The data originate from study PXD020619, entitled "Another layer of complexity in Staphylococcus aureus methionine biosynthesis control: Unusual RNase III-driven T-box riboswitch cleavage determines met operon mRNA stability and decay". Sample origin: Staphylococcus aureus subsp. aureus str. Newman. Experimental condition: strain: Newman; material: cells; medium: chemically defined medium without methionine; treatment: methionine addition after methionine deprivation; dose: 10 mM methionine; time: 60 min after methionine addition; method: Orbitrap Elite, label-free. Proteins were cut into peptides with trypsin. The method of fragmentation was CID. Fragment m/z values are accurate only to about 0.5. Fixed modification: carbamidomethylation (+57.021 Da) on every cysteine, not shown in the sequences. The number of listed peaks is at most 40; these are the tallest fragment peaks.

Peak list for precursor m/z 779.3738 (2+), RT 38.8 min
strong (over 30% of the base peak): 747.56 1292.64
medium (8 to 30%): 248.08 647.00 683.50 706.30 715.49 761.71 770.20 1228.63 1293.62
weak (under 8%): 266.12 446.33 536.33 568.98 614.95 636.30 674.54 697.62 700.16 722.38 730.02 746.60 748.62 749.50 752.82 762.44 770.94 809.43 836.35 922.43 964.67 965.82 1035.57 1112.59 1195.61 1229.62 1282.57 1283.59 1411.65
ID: GAHPCIISM[Oxidation]EGLEK
P(correct): 99%
Runners-up: -
Modifications: oxidation on M9; Matched intensity: 51%; Bonds covered: 10 of 13; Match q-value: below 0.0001; From protein: Glutamine--fructose-6-phosphate aminotransferase [isomerizing] (glmS, P64227); Taxon: Staphylococcus aureus
Assigned peaks: y11 at 1292.64 | b13^2 or y12-H2O^2 at 706.30 | y12^2 at 715.49 | y11 iso1 at 1293.62 | p-H2O^2 at 770.20 | y11^2 at 647.00 | b3-H2O at 248.08 | y8 at 922.43 | b3 at 266.12 | b7 at 749.50 | y7 at 809.43 | y4 at 446.33 | b13 at 1411.65 | b10 at 1112.59 | b6 at 636.30 | b12 at 1282.57 | y9 at 1035.57 | b8 at 836.35 | b12 iso1 at 1283.59 | y10 at 1195.61 | y6 at 722.38